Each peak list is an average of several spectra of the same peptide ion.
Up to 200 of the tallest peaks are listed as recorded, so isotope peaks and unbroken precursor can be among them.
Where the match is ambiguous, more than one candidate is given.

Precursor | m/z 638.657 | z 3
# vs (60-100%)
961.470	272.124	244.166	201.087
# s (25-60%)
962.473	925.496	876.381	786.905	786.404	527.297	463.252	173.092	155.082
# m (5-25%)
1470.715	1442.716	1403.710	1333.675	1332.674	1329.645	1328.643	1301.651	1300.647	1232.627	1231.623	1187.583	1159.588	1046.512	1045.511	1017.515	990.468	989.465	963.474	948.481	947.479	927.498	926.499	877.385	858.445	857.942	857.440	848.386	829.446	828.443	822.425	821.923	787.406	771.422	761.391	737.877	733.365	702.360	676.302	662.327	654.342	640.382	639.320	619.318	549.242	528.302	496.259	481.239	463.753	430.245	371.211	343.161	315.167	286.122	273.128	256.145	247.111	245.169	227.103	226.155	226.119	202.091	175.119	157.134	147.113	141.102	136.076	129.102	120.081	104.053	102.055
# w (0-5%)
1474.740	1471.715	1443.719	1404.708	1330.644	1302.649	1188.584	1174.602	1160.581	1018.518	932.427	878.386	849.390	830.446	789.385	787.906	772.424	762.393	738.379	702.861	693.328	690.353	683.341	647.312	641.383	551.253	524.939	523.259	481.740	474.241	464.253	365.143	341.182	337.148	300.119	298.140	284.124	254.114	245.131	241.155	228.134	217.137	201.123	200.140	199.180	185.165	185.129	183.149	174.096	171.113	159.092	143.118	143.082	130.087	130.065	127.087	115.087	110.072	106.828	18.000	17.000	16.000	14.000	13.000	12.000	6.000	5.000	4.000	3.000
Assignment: AEAAPAATGGGIPGMLPWPK and a sodium ion in place of a proton (+21.982 Da), position not fixed by the fragments [90%]
Interpreted peaks: 102.055 [E immonium], 104.053 [M immonium], 159.092 [W immonium], 173.092 [a2], 174.096 [a2 isotope], 201.087 [b2], 202.091 [b2 isotope], 228.134 [int. GGI], 254.114 [b3-H2O], 272.124 [b3], 273.128 [b3 isotope], 286.122 [int. PGM], 315.167 [a4], 341.182 [int. PAAT], 343.161 [b4], 474.241 [y8^2+], 496.259 [int. PGMLP], 683.341 [b8], 702.360 [y14^2+], 702.861 [y14^2+ isotope], 737.877 [y15^2+], 738.379 [y15^2+ isotope], 786.404 [y16^2+], 786.905 [y16^2+ isotope], 787.406 [y16^2+ 2nd isotope], 787.906 [y16^2+ 3rd isotope], 821.923 [y17^2+], 822.425 [y17^2+ isotope], 857.440 [y18^2+], 857.942 [y18^2+ isotope], 858.445 [y18^2+ 2nd isotope], 947.479 [y8], 948.481 [y8 isotope], 1174.602 [y11], 1231.623 [y12], 1232.627 [y12 isotope], 1332.674 [y13], 1333.675 [y13 isotope], 1403.710 [y14], 1404.708 [y14 isotope], 1474.740 [y15]

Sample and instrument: Sample source (organism): Escherichia coli. Method used for fragmentation: HCD.